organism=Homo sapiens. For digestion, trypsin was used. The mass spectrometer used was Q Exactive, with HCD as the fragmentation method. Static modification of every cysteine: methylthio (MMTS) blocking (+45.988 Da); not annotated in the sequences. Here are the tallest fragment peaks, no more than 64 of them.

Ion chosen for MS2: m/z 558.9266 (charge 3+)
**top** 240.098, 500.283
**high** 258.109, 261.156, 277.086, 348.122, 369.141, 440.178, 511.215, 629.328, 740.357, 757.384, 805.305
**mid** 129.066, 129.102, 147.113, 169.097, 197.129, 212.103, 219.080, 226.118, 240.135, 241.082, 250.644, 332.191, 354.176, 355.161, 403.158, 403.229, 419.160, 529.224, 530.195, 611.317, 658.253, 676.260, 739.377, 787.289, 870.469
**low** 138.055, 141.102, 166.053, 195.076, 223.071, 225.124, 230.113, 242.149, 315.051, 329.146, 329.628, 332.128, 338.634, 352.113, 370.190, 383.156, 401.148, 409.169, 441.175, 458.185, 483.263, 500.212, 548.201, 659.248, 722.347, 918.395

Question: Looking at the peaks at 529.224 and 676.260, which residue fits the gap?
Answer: Gap 147.036: methionine (M) with oxidation, residue mass 147.035.

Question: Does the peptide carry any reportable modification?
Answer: Yes, namely oxidation on M6.

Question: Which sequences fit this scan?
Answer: EQEAAM[+15.9949]EIQEPAANK (prob. 99%)

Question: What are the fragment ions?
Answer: 500.283 (y5) | 240.098 (b2-H2O) | 757.384 (y7) | 740.357 (y7-NH3) | 369.141 (b3-H2O) | 277.086 (int M[+15.9949]E) | 440.178 (b4-H2O) | 261.156 (y2) | 805.305 (b7) | 629.328 (y6) | 348.122 (int AM[+15.9949]E) | 258.109 (b2) | 511.215 (b5-H2O) | 611.317 (y6-H2O) | 250.644 (y5(2+)) | 129.102 (y1-H2O) | 332.191 (y3) | 739.377 (y7-H2O) | 529.224 (b5) | 676.260 (b6) | 419.160 (int EAAM[+15.9949]) | 355.161 (int QEP) | 354.176 (int PAAN) | 403.229 (y4) | 658.253 (b6-H2O) | 219.080 (int AM[+15.9949]) | 241.082 (b2-NH3) | 787.289 (b7-H2O) | 240.135 (int PAA) | 147.113 (y1) | 169.097 (int PA) | 870.469 (y8) | 370.190 (y7-H2O(2+)) | 918.395 (b8) | 230.113 (a2) | 242.149 (int IQ) | 141.102 (int PA-CO) | 458.185 (b4) | 329.146 (int QEA)

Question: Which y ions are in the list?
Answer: y1, y2, y3, y4, y5, y6, y7 and y8.

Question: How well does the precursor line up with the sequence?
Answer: The expected m/z is 558.9262, making the error +0.8 ppm.